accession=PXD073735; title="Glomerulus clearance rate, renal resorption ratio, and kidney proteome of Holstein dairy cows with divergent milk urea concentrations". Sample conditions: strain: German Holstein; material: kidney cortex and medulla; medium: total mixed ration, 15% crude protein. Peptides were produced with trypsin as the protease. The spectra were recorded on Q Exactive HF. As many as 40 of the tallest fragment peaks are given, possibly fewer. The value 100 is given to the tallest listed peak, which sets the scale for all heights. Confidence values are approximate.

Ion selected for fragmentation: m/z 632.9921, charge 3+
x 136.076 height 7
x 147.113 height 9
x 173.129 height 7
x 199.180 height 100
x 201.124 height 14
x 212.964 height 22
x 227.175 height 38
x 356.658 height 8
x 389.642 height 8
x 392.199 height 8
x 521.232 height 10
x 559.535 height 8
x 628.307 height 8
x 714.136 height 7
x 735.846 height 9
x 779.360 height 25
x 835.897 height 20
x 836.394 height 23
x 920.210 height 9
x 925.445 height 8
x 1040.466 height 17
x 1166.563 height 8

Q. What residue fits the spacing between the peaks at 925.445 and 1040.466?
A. The separation is 115.021, consistent with aspartate (D) at residue mass 115.027.

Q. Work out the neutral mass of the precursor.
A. 1895.954 Da = 3 × (m/z − 1.00728).

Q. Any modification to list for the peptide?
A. No, none to report.

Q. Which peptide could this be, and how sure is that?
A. {"LILSTDTLDEFKEMNK": "near certain"}

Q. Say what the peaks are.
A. 147.113: y1, 173.129: LS-CO internal, 199.180: a2, 201.124: LS internal, 227.175: b2, 392.199: y3, 521.232: y4, 735.846: y12²⁺, 779.360: y13²⁺, 835.897: y14²⁺, 836.394: y14²⁺+i, 925.445: y7, 1040.466: y8

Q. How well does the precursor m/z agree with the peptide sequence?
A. The error is -0.3 ppm, given a calculated m/z of 632.9923.